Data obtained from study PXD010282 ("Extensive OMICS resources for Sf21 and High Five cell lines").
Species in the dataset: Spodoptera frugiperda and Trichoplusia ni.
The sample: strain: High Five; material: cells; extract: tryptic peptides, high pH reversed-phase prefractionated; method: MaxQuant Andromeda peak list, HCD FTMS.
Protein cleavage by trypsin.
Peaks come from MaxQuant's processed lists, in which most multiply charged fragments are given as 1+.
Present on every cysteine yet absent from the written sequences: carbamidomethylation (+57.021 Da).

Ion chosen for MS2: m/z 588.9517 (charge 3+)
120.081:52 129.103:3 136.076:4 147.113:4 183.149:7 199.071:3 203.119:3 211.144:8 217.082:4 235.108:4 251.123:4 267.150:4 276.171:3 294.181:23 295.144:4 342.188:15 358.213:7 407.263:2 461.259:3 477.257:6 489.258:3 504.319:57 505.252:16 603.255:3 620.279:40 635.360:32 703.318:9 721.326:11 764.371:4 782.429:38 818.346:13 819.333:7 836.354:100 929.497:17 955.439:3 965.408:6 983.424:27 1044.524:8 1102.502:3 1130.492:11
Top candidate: RANYDTDFFMPIFK
Posterior probability: 99%
Close rivals: n/a
Chemical formula: C83H117N19O22S; Monoisotopic mass: 1763.8341 Da; Share of listed intensity explained: 96%; Cleavages seen: 11 of 13
Labelled peaks: imm(F) (120.081), y_1-H2O (129.103), imm(Y) (136.076), y_1 (147.113), internal PI-CO (183.149), internal DT-H2O (199.071), internal PI (211.144), internal DT (217.082), internal FF-CO (267.150), y_2-H2O (276.171), y_2 (294.181), internal FF (295.144), b_3 (342.188), internal PIF (358.213), y_3 (407.263), a_4 (477.257), y_4 (504.319), b_4 (505.252), b_5-NH3 (603.255), b_5 (620.279), y_5 (635.360), b_6-H2O (703.318), b_6 (721.326), y_6 (782.429), b_7-H2O (818.346), b_7-NH3 (819.333), b_7 (836.354), y_7 (929.497), b_8-H2O (965.408), b_8 (983.424), y_8 (1044.524), a_9 (1102.502), b_9 (1130.492)